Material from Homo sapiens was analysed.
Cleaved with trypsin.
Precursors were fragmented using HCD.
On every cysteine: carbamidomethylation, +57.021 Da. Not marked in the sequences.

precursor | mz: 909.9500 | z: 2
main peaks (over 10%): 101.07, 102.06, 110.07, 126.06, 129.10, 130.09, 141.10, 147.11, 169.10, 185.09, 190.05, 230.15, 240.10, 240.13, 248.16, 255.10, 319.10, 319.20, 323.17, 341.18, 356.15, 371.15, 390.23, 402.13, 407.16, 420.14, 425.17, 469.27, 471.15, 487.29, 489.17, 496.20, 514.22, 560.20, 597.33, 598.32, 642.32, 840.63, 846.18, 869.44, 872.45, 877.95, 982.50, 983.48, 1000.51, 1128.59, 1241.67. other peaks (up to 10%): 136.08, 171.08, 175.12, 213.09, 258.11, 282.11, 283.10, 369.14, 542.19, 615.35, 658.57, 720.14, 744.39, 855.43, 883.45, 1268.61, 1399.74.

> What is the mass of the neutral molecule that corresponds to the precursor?
Taking the proton mass 1.00728 off the m/z and then multiplying by 2 gives 1817.885 Da.

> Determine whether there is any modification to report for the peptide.
Yes. What should be reported: acetylation on the N-terminus and oxidation on M1.

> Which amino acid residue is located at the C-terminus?
It is lysine (K).

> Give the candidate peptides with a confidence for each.
(+42.01)-M(+15.99)ETSALKQQEQPAATK - almost certain

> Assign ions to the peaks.
147.11 [y1]; 248.16 [y2]; 319.20 [y3]; 390.23 [y4]; 487.29 [y5]; 615.35 [y6]; 744.39 [y7]; 872.45 [y8]; 1000.51 [y9]; 1128.59 [y10]; 1241.67 [y11]; 1399.74 [y13]; 190.05 [b1]; 319.10 [b2]; 420.14 [b3]; 129.10 [y1-H2O]; 130.09 [y1-NH3]; 230.15 [y2-H2O]; 469.27 [y5-H2O]; 597.33 [y6-H2O]; 598.32 [y6-NH3]; 855.43 [y8-NH3]; 982.50 [y9-H2O]; 983.48 [y9-NH3]; 255.10 [b2-CH4SO]; 356.15 [b3-CH4SO]; 402.13 [b3-H2O]; 489.17 [b4-H2O]; 514.22 [b5-CH4SO]; 560.20 [b5-H2O]; 883.45 [b8-CH4SO]; 1268.61 [b11-CH4SO]; 877.95 [precursor-CH4SO++]; 141.10 [PA-CO internal]; 169.10 [PA internal]; 240.10 [QE-H2O internal]; 240.13 [PAA internal]; 258.11 [QE internal]; 341.18 [PAAT internal]; 101.07 [imm. Q]; 102.06 [imm. E]

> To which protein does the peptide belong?
Replication factor C subunit 5 (RFC5, P40937), residues 1 to 16.

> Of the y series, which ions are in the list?
y1, y2, y3, y4, y5, y6, y7, y8, y9, y10, y11 and y13.

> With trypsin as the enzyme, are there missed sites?
Yes, 1; the enzyme did not cut after K7.

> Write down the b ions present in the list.
b1, b2 and b3.